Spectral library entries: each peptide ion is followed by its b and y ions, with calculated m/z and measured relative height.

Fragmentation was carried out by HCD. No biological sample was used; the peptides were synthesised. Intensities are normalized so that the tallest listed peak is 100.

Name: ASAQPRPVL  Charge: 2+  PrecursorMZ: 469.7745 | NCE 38
m/z 132.10 intensiteit 9 "y1"
m/z 159.08 intensiteit 19 "b2"
m/z 230.11 intensiteit 2 "b3"
m/z 231.17 intensiteit 1 "y2"
m/z 328.22 intensiteit 10 "y3"
m/z 358.17 intensiteit 1 "b4"
m/z 484.32 intensiteit 5 "y4"
m/z 581.38 intensiteit 100 "y5"
m/z 611.33 intensiteit 2 "b6"
m/z 709.44 intensiteit 13 "y6"
m/z 780.47 intensiteit 20 "y7"
m/z 867.50 intensiteit 5 "y8"

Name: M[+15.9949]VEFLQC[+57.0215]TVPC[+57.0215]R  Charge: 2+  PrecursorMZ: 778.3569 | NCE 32
m/z 175.12 intensiteit 10 "y1"
m/z 247.11 intensiteit 37 "b2"
m/z 335.15 intensiteit 3 "y2"
m/z 376.15 intensiteit 45 "b3"
m/z 432.20 intensiteit 100 "y3"
m/z 523.22 intensiteit 16 "b4"
m/z 531.27 intensiteit 12 "y4"
m/z 632.32 intensiteit 15 "y5"
m/z 636.31 intensiteit 6 "b5"
m/z 764.36 intensiteit 3 "b6"
m/z 792.35 intensiteit 37 "y6"
m/z 920.41 intensiteit 50 "y7"
m/z 1033.49 intensiteit 34 "y8"
m/z 1180.56 intensiteit 39 "y9"
m/z 1309.60 intensiteit 35 "y10"
m/z 1408.67 intensiteit 3 "y11"

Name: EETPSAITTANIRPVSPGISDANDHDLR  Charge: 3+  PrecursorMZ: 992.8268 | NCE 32
m/z 175.12 intensiteit 9 "y1"
m/z 259.09 intensiteit 24 "b2"
m/z 288.20 intensiteit 56 "y2"
m/z 360.14 intensiteit 6 "b3"
m/z 403.23 intensiteit 3 "y3"
m/z 540.29 intensiteit 37 "y4"
m/z 615.26 intensiteit 4 "b6"
m/z 655.32 intensiteit 11 "y5"
m/z 698.83 intensiteit 2 "y13²⁺"
m/z 728.35 intensiteit 3 "b7"
m/z 840.40 intensiteit 23 "y7"
m/z 874.94 intensiteit 9 "y16²⁺"
m/z 931.48 intensiteit 9 "y17²⁺"
m/z 955.42 intensiteit 3 "y8"
m/z 988.50 intensiteit 11 "y18²⁺"
m/z 1024.02 intensiteit 18 "y19²⁺"
m/z 1042.45 intensiteit 10 "y9"
m/z 1074.54 intensiteit 32 "y20²⁺"
m/z 1125.07 intensiteit 100 "y21²⁺"
m/z 1181.61 intensiteit 38 "y22²⁺"
m/z 1212.56 intensiteit 2 "y11"
m/z 1217.13 intensiteit 19 "y23²⁺"
m/z 1260.64 intensiteit 25 "y24²⁺"
m/z 1309.17 intensiteit 46 "y25²⁺"
m/z 1359.69 intensiteit 5 "y26²⁺"
m/z 1396.65 intensiteit 2 "y13"
m/z 1592.77 intensiteit 5 "y15"

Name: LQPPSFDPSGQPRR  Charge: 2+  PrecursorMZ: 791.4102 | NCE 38
m/z 175.12 intensiteit 30 "y1"
m/z 242.15 intensiteit 23 "b2"
m/z 339.20 intensiteit 5 "b3"
m/z 399.22 intensiteit 82 "y7²⁺"
m/z 428.27 intensiteit 5 "y3"
m/z 622.31 intensiteit 22 "y11²⁺"
m/z 670.84 intensiteit 58 "y12²⁺"
m/z 797.44 intensiteit 100 "y7"
m/z 912.46 intensiteit 3 "y8"
m/z 1059.53 intensiteit 2 "y9"
m/z 1146.57 intensiteit 4 "y10"
m/z 1243.62 intensiteit 7 "y11"
m/z 1340.67 intensiteit 8 "y12"

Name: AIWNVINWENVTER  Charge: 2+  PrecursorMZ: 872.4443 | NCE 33
m/z 175.12 intensiteit 14 "y1"
m/z 185.13 intensiteit 8 "b2"
m/z 304.16 intensiteit 5 "y2"
m/z 371.21 intensiteit 10 "b3"
m/z 405.21 intensiteit 20 "y3"
m/z 485.25 intensiteit 22 "b4"
m/z 504.28 intensiteit 6 "y4"
m/z 584.32 intensiteit 25 "b5"
m/z 618.32 intensiteit 22 "y5"
m/z 697.40 intensiteit 3 "b6"
m/z 747.36 intensiteit 28 "y6"
m/z 811.45 intensiteit 1 "b7"
m/z 933.44 intensiteit 34 "y7"
m/z 997.53 intensiteit 1 "b8"
m/z 1047.49 intensiteit 80 "y8"
m/z 1160.57 intensiteit 100 "y9"
m/z 1259.64 intensiteit 22 "y10"
m/z 1373.68 intensiteit 24 "y11"
m/z 1559.76 intensiteit 6 "y12"

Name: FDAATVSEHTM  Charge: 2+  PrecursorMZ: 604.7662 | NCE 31
m/z 150.06 intensiteit 13 "y1"
m/z 251.11 intensiteit 8 "y2"
m/z 263.10 intensiteit 100 "b2"
m/z 334.14 intensiteit 64 "b3"
m/z 388.16 intensiteit 29 "y3"
m/z 402.68 intensiteit 2 "y7²⁺"
m/z 405.18 intensiteit 9 "b4"
m/z 506.22 intensiteit 6 "b5"
m/z 517.21 intensiteit 7 "y4"
m/z 530.24 intensiteit 1 "b10²⁺"
m/z 604.24 intensiteit 41 "y5"
m/z 703.31 intensiteit 24 "y6"
m/z 804.36 intensiteit 42 "y7"
m/z 875.39 intensiteit 23 "y8"
m/z 946.43 intensiteit 29 "y9"
m/z 1061.46 intensiteit 12 "y10"

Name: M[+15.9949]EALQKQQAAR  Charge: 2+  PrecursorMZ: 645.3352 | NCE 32
m/z 175.12 intensiteit 32 "y1"
m/z 246.16 intensiteit 12 "y2"
m/z 277.09 intensiteit 70 "b2"
m/z 317.19 intensiteit 20 "y3"
m/z 348.12 intensiteit 90 "b3"
m/z 351.21 intensiteit 8 "y6²⁺"
m/z 415.24 intensiteit 5 "y7²⁺"
m/z 445.25 intensiteit 30 "y4"
m/z 461.21 intensiteit 15 "b4"
m/z 471.78 intensiteit 20 "y8²⁺"
m/z 507.30 intensiteit 77 "y9²⁺"
m/z 558.28 intensiteit 8 "b10²⁺"
m/z 571.82 intensiteit 15 "y10²⁺"
m/z 573.31 intensiteit 75 "y5"
m/z 589.27 intensiteit 8 "b5"
m/z 701.41 intensiteit 88 "y6"
m/z 829.46 intensiteit 100 "y7"
m/z 845.42 intensiteit 8 "b7"
m/z 942.55 intensiteit 60 "y8"
m/z 1013.59 intensiteit 45 "y9"
m/z 1142.63 intensiteit 8 "y10"

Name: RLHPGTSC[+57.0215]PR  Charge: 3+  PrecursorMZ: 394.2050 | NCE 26
m/z 175.12 intensiteit 3 "y1"
m/z 204.13 intensiteit 11 "b3²⁺"
m/z 252.66 intensiteit 6 "b4²⁺"
m/z 270.19 intensiteit 9 "b2"
m/z 272.17 intensiteit 6 "y2"
m/z 281.17 intensiteit 13 "b5²⁺"
m/z 387.68 intensiteit 72 "y7²⁺"
m/z 407.25 intensiteit 100 "b3"
m/z 432.20 intensiteit 9 "y3"
m/z 519.23 intensiteit 22 "y4"
m/z 620.28 intensiteit 33 "y5"
m/z 677.30 intensiteit 61 "y6"
m/z 774.36 intensiteit 14 "y7"

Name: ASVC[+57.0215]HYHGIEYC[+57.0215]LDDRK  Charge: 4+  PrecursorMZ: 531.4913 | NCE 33
m/z 147.11 intensiteit 7 "y1"
m/z 152.11 intensiteit 11 "y2²⁺"
m/z 159.08 intensiteit 24 "b2"
m/z 209.62 intensiteit 14 "y3²⁺"
m/z 267.14 intensiteit 4 "y4²⁺"
m/z 303.21 intensiteit 33 "y2"
m/z 323.68 intensiteit 9 "y5²⁺"
m/z 403.69 intensiteit 15 "y6²⁺"
m/z 418.18 intensiteit 5 "b4"
m/z 418.24 intensiteit 71 "y3"
m/z 456.69 intensiteit 15 "b8²⁺"
m/z 469.22 intensiteit 4 "y11³⁺"
m/z 485.23 intensiteit 23 "y7²⁺"
m/z 513.23 intensiteit 11 "b9²⁺"
m/z 533.27 intensiteit 100 "y4"
m/z 549.75 intensiteit 10 "y8²⁺"
m/z 569.26 intensiteit 23 "y13³⁺"
m/z 577.76 intensiteit 59 "b10²⁺"
m/z 622.61 intensiteit 48 "y14³⁺"
m/z 634.80 intensiteit 23 "y10²⁺"
m/z 646.35 intensiteit 72 "y5"
m/z 655.63 intensiteit 18 "y15³⁺"
m/z 659.29 intensiteit 22 "b11²⁺"
m/z 684.64 intensiteit 25 "y16³⁺"
m/z 703.33 intensiteit 23 "y11²⁺"
m/z 784.86 intensiteit 18 "y12²⁺"
m/z 806.38 intensiteit 63 "y6"
m/z 853.39 intensiteit 22 "y13²⁺"
m/z 933.41 intensiteit 18 "y14²⁺"
m/z 969.45 intensiteit 43 "y7"
m/z 1025.46 intensiteit 3 "b9"
m/z 1098.49 intensiteit 27 "y8"
m/z 1154.50 intensiteit 4 "b10"
m/z 1268.59 intensiteit 14 "y10"

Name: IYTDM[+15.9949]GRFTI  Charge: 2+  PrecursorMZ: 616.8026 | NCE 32
m/z 132.10 intensiteit 9 "y1"
m/z 233.15 intensiteit 7 "y2"
m/z 277.15 intensiteit 32 "b2"
m/z 378.20 intensiteit 3 "b3"
m/z 478.73 intensiteit 4 "y8²⁺"
m/z 551.26 intensiteit 10 "b9²⁺"
m/z 593.34 intensiteit 18 "y5"
m/z 740.38 intensiteit 27 "y6"
m/z 853.39 intensiteit 4 "b7"
m/z 855.40 intensiteit 32 "y7"
m/z 956.45 intensiteit 100 "y8"
m/z 1101.50 intensiteit 10 "b9"
m/z 1119.51 intensiteit 27 "y9"